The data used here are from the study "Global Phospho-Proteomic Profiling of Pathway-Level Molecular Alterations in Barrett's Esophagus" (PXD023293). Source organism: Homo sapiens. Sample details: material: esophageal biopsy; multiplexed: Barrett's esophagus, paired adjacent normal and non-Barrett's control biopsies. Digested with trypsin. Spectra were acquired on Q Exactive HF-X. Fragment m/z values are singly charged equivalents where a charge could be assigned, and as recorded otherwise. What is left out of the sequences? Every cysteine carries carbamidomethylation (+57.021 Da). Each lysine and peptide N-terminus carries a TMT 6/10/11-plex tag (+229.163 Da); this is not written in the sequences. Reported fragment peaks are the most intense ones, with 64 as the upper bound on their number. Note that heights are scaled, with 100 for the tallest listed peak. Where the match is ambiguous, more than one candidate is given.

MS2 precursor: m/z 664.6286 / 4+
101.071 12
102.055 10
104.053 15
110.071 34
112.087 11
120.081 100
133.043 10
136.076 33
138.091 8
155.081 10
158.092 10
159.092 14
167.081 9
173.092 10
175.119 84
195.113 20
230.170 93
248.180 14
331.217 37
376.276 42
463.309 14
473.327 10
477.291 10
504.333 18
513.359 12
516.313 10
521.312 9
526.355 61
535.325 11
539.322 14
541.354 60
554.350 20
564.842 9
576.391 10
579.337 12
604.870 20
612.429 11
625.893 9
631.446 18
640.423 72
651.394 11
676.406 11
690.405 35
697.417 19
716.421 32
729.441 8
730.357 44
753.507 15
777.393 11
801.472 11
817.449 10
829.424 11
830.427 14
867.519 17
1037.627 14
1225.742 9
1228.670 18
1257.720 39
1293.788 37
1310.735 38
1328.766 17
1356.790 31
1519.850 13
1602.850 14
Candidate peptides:
1. TPLVLATQMSRPTICQLLIDR	0.90
PTMs: only the fixed ones; Chemical formula: C113[13C]4H204N31[15N]O33S2; Mass error: +1.4 ppm; Share of listed intensity explained: 33%; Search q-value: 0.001; Taxon: Homo sapiens; Precursor neutral mass: 2654.485 Da; Stretches of unproven order: P2-L3, A6-Q8, M9-R11, P12-L17, L18-D20
Explained peaks:
m/z 101.07: Q immonium
m/z 104.05: M immonium
m/z 112.09: R-NH3 immonium
m/z 133.04: C(cam) immonium
m/z 158.09: y(1)-NH3
m/z 175.12: y(1)
m/z 230.17: whole tag
m/z 331.22: b(1)
m/z 513.36: a(3)
m/z 516.31: y(4)
m/z 541.35: b(3)
m/z 612.43: a(4)
m/z 640.42: b(4)
m/z 753.51: b(5)
m/z 1228.67: y(10)
m/z 1602.85: y(13)